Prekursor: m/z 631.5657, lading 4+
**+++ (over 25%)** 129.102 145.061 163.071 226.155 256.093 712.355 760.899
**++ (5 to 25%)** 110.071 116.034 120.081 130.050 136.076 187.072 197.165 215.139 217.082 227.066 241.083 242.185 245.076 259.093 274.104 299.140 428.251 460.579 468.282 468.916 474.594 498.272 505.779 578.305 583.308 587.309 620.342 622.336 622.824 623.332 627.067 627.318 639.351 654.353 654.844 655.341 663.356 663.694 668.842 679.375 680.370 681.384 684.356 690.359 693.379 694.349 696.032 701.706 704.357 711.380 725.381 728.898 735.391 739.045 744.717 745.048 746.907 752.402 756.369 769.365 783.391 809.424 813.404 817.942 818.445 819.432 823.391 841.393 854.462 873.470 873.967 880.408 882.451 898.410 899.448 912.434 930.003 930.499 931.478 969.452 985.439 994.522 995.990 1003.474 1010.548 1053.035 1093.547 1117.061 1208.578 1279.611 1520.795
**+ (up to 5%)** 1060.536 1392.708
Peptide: KIADM[Oxidation]GHLKYYLAPKIEDEEGS
Probability: 0.99
Modified residues: oxidation on M5
Theoretical neutral mass: 2522.2363 Da
Precursor error: -1.0 ppm
Matched intensity: 53%
Backbone bonds with an ion: 16 of 21
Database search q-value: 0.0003
From protein: Proliferating cell nuclear antigen (PCNA, P12004)
Position in protein: 240-261
Measured neutral mass: 2522.234 Da
Order not shown by the fragments: K1-I2, A3-D4, M5-H7, G21-S22
Interpreted peaks: {"163.071": "y2", "145.061": "y2-H2O", "760.899": "b13(2+)", "712.355": "internal PKIEDE", "226.155": "internal PK", "725.381": "b12(2+)", "882.451": "b8", "583.308": "internal PKIED", "769.365": "b7", "505.779": "b9(2+)", "701.706": "b18(3+)", "668.842": "b11(2+)", "136.076": "immonium Y", "587.309": "b10(2+)", "1520.795": "b13", "428.251": "b4", "245.076": "internal ED", "110.071": "immonium H", "745.048": "b19(3+) isotope", "663.694": "b17(3+) isotope", "930.499": "b16(2+) isotope", "242.185": "b2", "578.305": "b10-H2O(2+)", "985.439": "y9-H2O", "994.522": "b17(2+)", "809.424": "b14(2+)", "274.104": "y3-H2O", "627.318": "precursor-NH3(4+)", "873.967": "b15(2+) isotope", "1003.474": "y9", "227.066": "internal ED-H2O", "930.003": "b16(2+)", "620.342": "b16(3+)", "627.067": "precursor-H2O(4+)", "259.093": "internal EE", "873.470": "b15(2+)", "187.072": "internal AD", "1010.548": "b9", "217.082": "internal ED-CO", "241.083": "internal EE-H2O", "744.717": "b19(3+)", "468.282": "internal PKIE", "663.356": "b17(3+)"}

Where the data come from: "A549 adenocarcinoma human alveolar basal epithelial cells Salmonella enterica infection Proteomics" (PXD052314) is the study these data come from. The study's record names Escherichia coli and Homo sapiens. The peptides were analyzed without enzymatic digestion. The fragmentation method was HCD, and the measurements were made on Orbitrap Exploris 480.